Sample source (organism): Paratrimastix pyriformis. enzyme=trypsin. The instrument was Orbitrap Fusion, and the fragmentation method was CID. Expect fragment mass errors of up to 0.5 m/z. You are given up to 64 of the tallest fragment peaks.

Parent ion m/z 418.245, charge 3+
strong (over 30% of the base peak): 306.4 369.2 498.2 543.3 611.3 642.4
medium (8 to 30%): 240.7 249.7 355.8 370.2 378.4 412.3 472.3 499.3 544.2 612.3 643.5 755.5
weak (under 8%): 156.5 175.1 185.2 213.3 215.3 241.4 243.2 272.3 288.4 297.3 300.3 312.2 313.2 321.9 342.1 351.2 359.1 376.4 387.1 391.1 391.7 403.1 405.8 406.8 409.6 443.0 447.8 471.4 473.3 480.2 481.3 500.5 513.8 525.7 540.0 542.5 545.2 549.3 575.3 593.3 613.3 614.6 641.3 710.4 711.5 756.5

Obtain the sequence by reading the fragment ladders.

Since the precursor at m/z 418.245 has charge 3+, its neutral mass is 1251.713 Da.

y series from the C-terminal end, starting value H2O + H+ (19.018):
y1 175.1: +156.1 = R
y2 312.2: +137.1 = H
y3 369.2: +57.0 = G
y4 498.2: +129.0 = E
y5 611.3: +113.1 = L/I
y6 710.4: +99.1 = V
Interval from the last y ion to the full peptide (MH+): 542.3 = a gap (residues unknown)

The b ladder begins at 1.007 (a proton) and is read from the N-terminus:
b1 359.1: +358.1 = E with the terminal +229.16
b2 472.3: +113.2 = L/I
b3 543.3: +71.0 = A
b4 642.4: +99.1 = V
b5 755.5: +113.1 = L/I

Match: [TMT6plex]-EIAVLEGHR, calculated mass 1251.714 Da. Note that the steps do not separate L from I.

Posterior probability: 99%
Annotated peaks: {"642.4": "b4", "498.2": "y4", "543.3": "b3", "369.2": "y3", "306.4": "y5++", "611.3": "y5", "643.5": "b4 M+1", "499.3": "y4 M+1", "544.2": "b3 M+1", "755.5": "b5", "412.3": "precursor-H2O+++", "355.8": "y6++", "612.3": "y5 M+1", "240.7": "y4-H2O++", "370.2": "y3 M+1", "378.4": "b5++", "472.3": "b2", "249.7": "y4++", "321.9": "b4++", "312.2": "y2", "540.0": "b8++", "175.1": "y1", "185.2": "y3++", "756.5": "b5 M+1", "710.4": "y6", "443.0": "b6++", "473.3": "b2 M+1", "359.1": "b1", "711.5": "y6 M+1"}